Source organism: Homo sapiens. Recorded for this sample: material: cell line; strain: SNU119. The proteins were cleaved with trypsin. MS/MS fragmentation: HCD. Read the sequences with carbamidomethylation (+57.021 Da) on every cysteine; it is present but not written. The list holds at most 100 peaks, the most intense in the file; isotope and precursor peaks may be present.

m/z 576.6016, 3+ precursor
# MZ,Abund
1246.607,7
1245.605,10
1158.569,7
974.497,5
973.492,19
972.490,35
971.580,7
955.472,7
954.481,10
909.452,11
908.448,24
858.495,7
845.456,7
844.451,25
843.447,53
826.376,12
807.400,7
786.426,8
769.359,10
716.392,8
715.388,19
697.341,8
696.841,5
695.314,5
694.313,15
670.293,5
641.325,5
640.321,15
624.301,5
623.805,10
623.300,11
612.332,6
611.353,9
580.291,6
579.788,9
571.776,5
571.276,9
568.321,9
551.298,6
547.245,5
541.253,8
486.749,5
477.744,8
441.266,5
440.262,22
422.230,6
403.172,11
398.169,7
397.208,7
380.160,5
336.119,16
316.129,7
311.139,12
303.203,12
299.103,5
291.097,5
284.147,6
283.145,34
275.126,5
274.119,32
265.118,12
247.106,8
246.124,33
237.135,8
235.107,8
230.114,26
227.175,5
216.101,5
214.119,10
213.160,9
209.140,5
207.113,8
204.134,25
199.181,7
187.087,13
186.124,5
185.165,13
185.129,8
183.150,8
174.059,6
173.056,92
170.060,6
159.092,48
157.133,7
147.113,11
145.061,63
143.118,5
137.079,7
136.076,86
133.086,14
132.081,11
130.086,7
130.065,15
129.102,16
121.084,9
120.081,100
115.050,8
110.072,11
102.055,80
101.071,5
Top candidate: [Carbamyl]-EYFSWEGAFQHVGK, probability 99%
Elemental formula: C81H106N20O23; Theoretical neutral mass: 1726.7740 Da; Error: +5.2 ppm; Matched intensity: 76%; Source protein: Elongation factor 1-gamma (EEF1G, P26641); Protein's organism: Homo sapiens; Measured neutral mass: 1726.783 Da; Residues whose order the peaks leave open: none
Assigned peaks: 101.071 -> Q immonium, 102.055 -> E immonium, 110.072 -> H immonium, 120.081 -> F immonium, 121.084 -> F immonium isotope, 129.102 -> y1-H2O, 130.086 -> y1-NH3, 136.076 -> Y immonium, 137.079 -> Y immonium isotope, 145.061 -> a1, 147.113 -> y1, 159.092 -> W immonium, 173.056 -> b1, 174.059 -> b1 isotope, 186.124 -> y2-H2O, 204.134 -> y2, 207.113 -> internal FS-CO, 209.140 -> internal HV-CO, 235.107 -> internal FS, 237.135 -> internal HV, 246.124 -> internal SW-CO, 274.119 -> internal SW, 283.145 -> internal YF-CO, 284.147 -> internal YF-CO isotope, 303.203 -> y3, 311.139 -> internal YF, 316.129 -> internal WE, 336.119 -> b2, 380.160 -> internal YFS-H2O, 398.169 -> internal YFS, 422.230 -> y8^2, 440.262 -> y4, 441.266 -> y4 isotope, 477.744 -> y9-H2O^2, 486.749 -> y9^2, 551.298 -> y5-NH3, 568.321 -> y5, 571.276 -> y10-NH3^2, 571.776 -> y10-NH3^2 isotope, 579.788 -> y10^2, 580.291 -> y10^2 isotope, 623.300 -> y11^2, 623.805 -> y11^2 isotope, 624.301 -> y11^2 2nd isotope, 696.841 -> y12^2, 697.341 -> y12^2 isotope, 715.388 -> y6, 716.392 -> y6 isotope, 769.359 -> y13-H2O^2, 786.426 -> y7, 843.447 -> y8, 844.451 -> y8 isotope, 845.456 -> y8 2nd isotope, 954.481 -> y9-H2O, 955.472 -> y9-NH3, 972.490 -> y9, 973.492 -> y9 isotope, 974.497 -> y9 2nd isotope, 1158.569 -> y10, 1245.605 -> y11, 1246.607 -> y11 isotope